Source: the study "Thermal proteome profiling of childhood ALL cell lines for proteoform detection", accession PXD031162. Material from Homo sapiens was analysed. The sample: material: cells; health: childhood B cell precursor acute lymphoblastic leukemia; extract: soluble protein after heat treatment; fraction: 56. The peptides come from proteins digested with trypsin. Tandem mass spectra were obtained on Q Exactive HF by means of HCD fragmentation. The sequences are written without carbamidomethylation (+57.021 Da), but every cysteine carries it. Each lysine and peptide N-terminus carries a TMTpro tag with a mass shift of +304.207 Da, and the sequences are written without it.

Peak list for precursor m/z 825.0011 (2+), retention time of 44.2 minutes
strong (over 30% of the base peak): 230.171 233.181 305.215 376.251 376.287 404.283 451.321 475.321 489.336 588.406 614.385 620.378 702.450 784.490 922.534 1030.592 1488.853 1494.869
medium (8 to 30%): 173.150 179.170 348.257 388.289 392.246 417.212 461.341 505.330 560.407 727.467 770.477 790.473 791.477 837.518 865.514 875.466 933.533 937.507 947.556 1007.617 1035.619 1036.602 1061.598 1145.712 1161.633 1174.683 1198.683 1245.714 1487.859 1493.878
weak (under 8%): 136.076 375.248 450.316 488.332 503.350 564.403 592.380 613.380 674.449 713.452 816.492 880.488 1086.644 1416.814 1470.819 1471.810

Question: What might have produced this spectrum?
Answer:
1) VALNYGIYK	99%

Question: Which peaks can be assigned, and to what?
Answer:
404.283: b(1)
614.385: y(2)
451.321: y(1)
475.321: b(2)
305.215: tag ion
702.450: b(4)
922.534: b(6)
376.287: a(1)
588.406: b(3)
784.490: y(4)
1035.619: b(7)
947.556: y(5)
1245.714: y(8)
1061.598: y(6)
865.514: b(5)
727.467: y(3)
1198.683: b(8)
1174.683: y(7)
837.518: a(5)
560.407: a(3)
1007.617: a(7)
136.076: imm. Y
674.449: a(4)
816.492: parent-NH3^2

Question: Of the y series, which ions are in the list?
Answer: y1, y2, y3, y4, y5, y6, y7 and y8.